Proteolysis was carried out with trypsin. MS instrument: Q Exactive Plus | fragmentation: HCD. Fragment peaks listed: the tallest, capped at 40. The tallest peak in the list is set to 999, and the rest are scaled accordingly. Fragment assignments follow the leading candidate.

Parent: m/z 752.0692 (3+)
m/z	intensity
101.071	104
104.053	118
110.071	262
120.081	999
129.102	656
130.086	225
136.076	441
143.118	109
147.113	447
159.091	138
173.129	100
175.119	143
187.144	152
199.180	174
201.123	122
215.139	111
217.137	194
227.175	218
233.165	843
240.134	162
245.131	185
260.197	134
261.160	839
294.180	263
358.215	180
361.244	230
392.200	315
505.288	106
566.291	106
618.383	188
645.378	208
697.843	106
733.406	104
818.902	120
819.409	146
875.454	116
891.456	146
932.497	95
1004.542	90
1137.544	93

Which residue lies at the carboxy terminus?
Lysine (K).

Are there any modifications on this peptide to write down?
Yes, the peptide bears oxidation on M12.

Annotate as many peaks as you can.
y1 +K at 147.113, y2 +L at 260.197, y3 +T at 361.244, y6 +GTV at 618.383, y7 +D at 733.406, y10 +EQM(ox) at 1137.544, y12²⁺ +KE at 697.843, y15²⁺ +LLE at 875.454, b2 +LF at 261.160, b3 +M at 392.200, b4 +L at 505.288, b13²⁺ at 818.902, y1-H2O at 129.102, y1-NH3 at 130.086, a2 at 233.165, internal-TV-CO at 173.129, internal-TL-CO at 187.144, internal-LL-CO at 199.180, internal-TV at 201.123, internal-TL at 215.139, internal-ML-CO at 217.137, internal-LL at 227.175, internal-ML at 245.131, internal-MLL at 358.215, Q immonium at 101.071, M immonium at 104.053, F immonium at 120.081, b13²⁺ isotope at 819.409

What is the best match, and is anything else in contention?
LFMLLLEKEEQM(ox)DGTVTLK
Posterior probability: 90%

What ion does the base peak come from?
For m/z 120.081, the assignment is F immonium: the immonium ion of phenylalanine.

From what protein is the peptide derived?
DNA damage-binding protein 1 (DDB1, Q16531), residues 280 to 298.